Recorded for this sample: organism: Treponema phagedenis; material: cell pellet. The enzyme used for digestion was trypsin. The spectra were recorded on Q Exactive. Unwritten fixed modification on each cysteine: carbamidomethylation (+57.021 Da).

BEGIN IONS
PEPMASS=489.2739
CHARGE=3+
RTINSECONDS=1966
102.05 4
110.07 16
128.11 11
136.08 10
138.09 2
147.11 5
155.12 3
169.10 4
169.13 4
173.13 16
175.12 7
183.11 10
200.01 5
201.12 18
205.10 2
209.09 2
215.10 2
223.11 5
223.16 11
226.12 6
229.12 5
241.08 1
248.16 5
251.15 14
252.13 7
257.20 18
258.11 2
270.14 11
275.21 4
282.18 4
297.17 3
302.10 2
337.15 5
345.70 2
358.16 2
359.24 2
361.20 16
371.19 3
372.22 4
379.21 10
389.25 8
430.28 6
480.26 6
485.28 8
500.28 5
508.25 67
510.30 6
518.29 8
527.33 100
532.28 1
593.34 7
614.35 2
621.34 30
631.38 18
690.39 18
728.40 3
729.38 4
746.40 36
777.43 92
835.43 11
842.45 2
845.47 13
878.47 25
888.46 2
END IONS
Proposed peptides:
1) HIQEIVDLENKK: 99%
Modifications: none | Calculated mass: 1464.7936 Da | Matched intensity: 44% | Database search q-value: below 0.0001
Fragment matches: y1 at 147.11 | y2 at 275.21 | y3 at 389.25 | y4 at 518.29 | y5 at 631.38 | y6 at 746.40 | y7 at 845.47 | b2 at 251.15 | b3 at 379.21 | b4 at 508.25 | b5 at 621.34 | b7 at 835.43 | y2-H2O at 257.20 | y3-NH3 at 372.22 | y4-H2O at 500.28 | y5-NH3 at 614.35 | y6-H2O at 728.40 | y6-NH3 at 729.38 | b3-H2O at 361.20 | a2 at 223.16 | a4 at 480.26 | a5 at 593.34 | int DLE at 358.16 | int IQE at 371.19 | Imm-E at 102.05 | Imm-H at 110.07
Probably co-isolated: VTSYPAIAR [z=2] - y1 at 175.12 | b2 at 201.12 | y3 at 359.24 | y4 at 430.28 | y5 at 527.33 | y6 at 690.39 | y7 at 777.43 | y8 at 878.47